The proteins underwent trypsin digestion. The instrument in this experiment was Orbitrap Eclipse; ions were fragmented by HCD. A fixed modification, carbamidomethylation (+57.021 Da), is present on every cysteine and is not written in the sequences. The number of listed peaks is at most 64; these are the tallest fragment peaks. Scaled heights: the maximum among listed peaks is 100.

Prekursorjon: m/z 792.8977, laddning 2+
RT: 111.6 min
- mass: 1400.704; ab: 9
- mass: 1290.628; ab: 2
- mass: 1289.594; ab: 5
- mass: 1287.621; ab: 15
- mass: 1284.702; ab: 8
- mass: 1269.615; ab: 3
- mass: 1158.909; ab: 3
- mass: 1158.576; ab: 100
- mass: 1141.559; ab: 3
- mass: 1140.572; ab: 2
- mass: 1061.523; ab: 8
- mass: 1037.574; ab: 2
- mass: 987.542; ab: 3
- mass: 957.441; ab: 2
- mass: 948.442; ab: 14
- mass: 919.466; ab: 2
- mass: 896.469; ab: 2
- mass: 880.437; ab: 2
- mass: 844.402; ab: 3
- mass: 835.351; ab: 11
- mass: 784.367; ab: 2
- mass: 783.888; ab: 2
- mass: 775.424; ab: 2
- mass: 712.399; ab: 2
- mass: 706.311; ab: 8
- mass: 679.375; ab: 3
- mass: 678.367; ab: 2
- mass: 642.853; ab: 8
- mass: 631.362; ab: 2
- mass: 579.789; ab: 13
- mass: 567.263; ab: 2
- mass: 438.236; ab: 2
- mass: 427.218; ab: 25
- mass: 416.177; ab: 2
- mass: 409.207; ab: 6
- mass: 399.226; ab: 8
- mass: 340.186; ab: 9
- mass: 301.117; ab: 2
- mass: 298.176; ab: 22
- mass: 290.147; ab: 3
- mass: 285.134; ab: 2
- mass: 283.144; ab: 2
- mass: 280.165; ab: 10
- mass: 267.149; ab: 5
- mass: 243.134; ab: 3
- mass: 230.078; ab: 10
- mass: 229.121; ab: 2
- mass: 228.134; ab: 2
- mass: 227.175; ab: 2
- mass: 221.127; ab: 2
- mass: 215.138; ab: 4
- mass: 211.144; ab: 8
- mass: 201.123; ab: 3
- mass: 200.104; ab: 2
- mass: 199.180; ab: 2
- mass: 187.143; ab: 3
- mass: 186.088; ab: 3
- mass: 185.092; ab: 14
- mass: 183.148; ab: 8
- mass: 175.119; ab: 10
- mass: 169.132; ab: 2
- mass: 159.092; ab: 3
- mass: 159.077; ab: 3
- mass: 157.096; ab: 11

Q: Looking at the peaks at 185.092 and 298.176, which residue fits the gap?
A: The residue mass of leucine or isoleucine (L/I) is 113.084, which matches the gap of 113.084.

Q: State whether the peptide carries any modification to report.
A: Negative.

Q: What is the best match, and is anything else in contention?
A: SPLEPLLETWEDR
Certainty: 99%

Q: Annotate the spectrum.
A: 1158.58 [y9], 427.22 [b4], 298.18 [b3], 1287.62 [y10], 185.09 [b2], 948.44 [y7], 579.79 [y9++], 835.35 [y6], 157.10 [a2], 280.17 [b3-H2O], 175.12 [y1], 1400.70 [y11], 340.19 [PLE internal], 211.14 [PL internal], 399.23 [a4], 183.15 [PL-CO internal], 1061.52 [y8], 706.31 [y5], 409.21 [b4-H2O], 215.14 [LE-CO internal], 243.13 [LE internal], 290.15 [y2], 159.09 [immonium W], 1269.62 [y10-H2O], 1141.56 [y9-NH3], 1140.57 [y9-H2O], 783.89 [precursor-H2O++], 227.18 [LL internal], 199.18 [LL-CO internal]

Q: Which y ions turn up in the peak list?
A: y1, y2, y5, y6, y7, y8, y9, y10 and y11.